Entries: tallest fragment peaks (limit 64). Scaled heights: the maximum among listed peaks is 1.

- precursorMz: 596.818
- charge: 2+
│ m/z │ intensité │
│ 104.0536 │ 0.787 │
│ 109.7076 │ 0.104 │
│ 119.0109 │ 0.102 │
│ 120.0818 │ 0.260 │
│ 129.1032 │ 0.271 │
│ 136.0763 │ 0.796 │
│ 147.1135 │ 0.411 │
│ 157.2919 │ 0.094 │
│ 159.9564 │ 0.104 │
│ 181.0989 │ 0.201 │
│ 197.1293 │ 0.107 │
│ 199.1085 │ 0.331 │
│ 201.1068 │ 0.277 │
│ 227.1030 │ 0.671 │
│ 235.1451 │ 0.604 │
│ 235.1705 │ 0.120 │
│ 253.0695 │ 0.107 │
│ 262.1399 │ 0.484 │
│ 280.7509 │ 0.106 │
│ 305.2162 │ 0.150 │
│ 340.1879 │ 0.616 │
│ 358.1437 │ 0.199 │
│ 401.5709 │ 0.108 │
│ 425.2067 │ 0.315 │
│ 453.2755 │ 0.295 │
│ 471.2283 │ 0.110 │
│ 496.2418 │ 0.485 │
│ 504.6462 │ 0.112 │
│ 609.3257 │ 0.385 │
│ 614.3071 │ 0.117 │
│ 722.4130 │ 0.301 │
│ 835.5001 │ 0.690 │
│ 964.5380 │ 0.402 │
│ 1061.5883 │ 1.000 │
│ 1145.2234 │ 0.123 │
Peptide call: MPELIIAYDK, almost certain, 99%
Formula: C55H89N11O16S
Calculated mass: 1191.6209 Da
Intensity explained: 78%
Cleavages seen: 9 of 9
Protein: Septation ring formation regulator EzrA (ezrA, O34894)
Species: Bacillus subtilis
Observed mass: 1191.621 Da
Residues the ladder does not order: none
Marked peaks:
104.0536	imm. M
129.1032	y1-H2O
136.0763	imm. Y
147.1135	y1
199.1085	int PE-CO
201.1068	a2
227.1030	int PE
262.1399	y2
340.1879	int PEL
358.1437	b3
425.2067	y3
453.2755	int PELI
471.2283	b4
496.2418	y4
609.3257	y5
722.4130	y6
835.5001	y7
964.5380	y8
1061.5883	y9

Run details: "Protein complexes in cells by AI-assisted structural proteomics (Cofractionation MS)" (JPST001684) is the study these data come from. Taxonomy: Bacillus subtilis subsp. subtilis str. 168. Experimental condition: strain: 168. Protein cleavage by trypsin. The instrument was Q Exactive.